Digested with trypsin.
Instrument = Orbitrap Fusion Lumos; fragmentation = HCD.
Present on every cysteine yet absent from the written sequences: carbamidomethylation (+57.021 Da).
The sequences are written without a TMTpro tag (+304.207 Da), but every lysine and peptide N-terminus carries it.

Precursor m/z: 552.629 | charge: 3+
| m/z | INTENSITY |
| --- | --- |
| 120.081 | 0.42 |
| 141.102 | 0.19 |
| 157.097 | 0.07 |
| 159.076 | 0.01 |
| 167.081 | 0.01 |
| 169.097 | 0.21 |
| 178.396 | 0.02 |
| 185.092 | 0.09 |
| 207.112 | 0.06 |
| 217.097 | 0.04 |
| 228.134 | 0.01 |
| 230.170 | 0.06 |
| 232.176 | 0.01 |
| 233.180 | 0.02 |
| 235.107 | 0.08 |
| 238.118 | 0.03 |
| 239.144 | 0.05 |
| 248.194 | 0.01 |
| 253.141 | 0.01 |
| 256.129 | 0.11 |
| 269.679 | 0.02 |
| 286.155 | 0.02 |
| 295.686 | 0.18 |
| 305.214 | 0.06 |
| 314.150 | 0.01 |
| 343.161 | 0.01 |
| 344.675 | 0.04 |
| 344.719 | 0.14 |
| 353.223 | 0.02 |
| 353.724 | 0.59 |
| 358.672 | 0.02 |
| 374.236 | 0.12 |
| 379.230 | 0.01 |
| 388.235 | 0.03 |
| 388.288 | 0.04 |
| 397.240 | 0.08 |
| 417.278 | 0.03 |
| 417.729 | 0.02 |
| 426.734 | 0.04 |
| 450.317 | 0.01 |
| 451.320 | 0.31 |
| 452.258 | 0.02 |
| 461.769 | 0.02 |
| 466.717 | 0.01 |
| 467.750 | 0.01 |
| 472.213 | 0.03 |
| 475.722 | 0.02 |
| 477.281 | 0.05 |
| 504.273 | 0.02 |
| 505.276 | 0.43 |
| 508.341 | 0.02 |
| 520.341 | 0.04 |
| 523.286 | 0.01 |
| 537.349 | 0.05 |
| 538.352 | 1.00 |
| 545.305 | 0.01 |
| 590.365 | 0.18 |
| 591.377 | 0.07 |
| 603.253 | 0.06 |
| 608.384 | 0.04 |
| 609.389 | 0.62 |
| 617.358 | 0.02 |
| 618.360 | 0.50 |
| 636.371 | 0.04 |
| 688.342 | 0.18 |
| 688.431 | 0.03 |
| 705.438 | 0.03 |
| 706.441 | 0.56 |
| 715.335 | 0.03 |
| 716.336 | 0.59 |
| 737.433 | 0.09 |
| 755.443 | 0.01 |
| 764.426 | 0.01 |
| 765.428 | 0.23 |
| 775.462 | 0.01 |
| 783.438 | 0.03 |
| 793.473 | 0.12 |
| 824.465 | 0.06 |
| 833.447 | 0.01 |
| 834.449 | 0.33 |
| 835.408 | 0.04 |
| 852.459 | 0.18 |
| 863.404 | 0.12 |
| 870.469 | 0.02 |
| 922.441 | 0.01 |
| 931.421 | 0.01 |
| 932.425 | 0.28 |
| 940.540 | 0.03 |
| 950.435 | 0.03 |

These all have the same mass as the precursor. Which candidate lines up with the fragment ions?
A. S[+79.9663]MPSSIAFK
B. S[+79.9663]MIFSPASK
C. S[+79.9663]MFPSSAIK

Candidate B. Looking at matched b and y ions, we get 3 for A, 14 for B and 3 for C.

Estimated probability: 0.99
Peak labels:
  451.320 y1
  538.352 y2
  269.679 y2++
  609.389 y3
  706.441 y4
  353.724 y4++
  793.473 y5
  397.240 y5++
  940.540 y6
  472.213 b1
  603.253 b2
  716.336 b3
  863.404 b4
  950.435 b5
  520.341 y2-H2O
  591.377 y3-H2O
  688.431 y4-H2O
  344.719 y4-H2O++
  775.462 y5-H2O
  388.235 y5-H2O++
  461.769 y6-H2O++
  505.276 b2-H3PO4
  618.360 b3-H3PO4
  765.428 b4-H3PO4
  852.459 b5-H3PO4
  932.425 b5-H2O
  688.342 a3
  835.408 a4
  922.441 a5
  141.102 int PA-CO
  157.097 int SP-CO
  159.076 int AS
  167.081 int SP-H2O
  169.097 int PA
  185.092 int SP
  207.112 int FS-CO
  217.097 int FS-H2O
  235.107 int FS
  238.118 int SPA-H2O
  256.129 int SPA
  343.161 int SPAS
  120.081 Imm-F
  305.214 intact tag